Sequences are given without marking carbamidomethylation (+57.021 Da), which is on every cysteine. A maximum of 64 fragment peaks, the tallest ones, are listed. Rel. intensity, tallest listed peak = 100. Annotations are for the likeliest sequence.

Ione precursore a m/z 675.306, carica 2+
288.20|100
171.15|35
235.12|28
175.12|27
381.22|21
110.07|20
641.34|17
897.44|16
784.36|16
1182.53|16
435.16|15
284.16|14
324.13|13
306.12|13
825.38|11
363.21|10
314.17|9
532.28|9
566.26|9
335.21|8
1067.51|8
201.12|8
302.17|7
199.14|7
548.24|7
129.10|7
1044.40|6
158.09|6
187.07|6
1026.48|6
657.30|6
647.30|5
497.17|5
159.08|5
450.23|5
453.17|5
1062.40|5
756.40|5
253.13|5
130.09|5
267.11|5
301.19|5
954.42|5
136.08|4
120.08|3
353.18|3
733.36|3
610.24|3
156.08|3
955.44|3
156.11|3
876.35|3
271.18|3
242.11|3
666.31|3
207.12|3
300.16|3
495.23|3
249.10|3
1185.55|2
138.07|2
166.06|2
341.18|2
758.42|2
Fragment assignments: {"110.07": "Imm-H", "158.09": "y1-NH3", "159.08": "a2", "175.12": "y1", "187.07": "b2", "249.10": "internal-HE-H2O", "267.11": "internal-HE", "271.18": "y2-NH3", "288.20": "y2", "306.12": "b3-H2O", "324.13": "b3", "435.16": "b4-H2O", "453.17": "b4", "532.28": "y4", "548.24": "b5-H2O", "566.26": "b5", "647.30": "y5", "666.31": "prec-H2O 2+", "784.36": "y6", "897.44": "y7", "1026.48": "y8", "1044.40": "b9-H2O", "1062.40": "b9"}
Leading candidate: EGHELHDEDIR, probability 99%
Formula: C55H84N18O22
Monoisotopic mass: 1348.6008 Da
Explained intensity: 51%
Protein: Isoleucine--tRNA ligase, cytoplasmic (IARS1, P41252)
Measured neutral mass: 1348.597 Da

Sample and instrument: The specimen is from Homo sapiens. Which fragmentation method? HCD.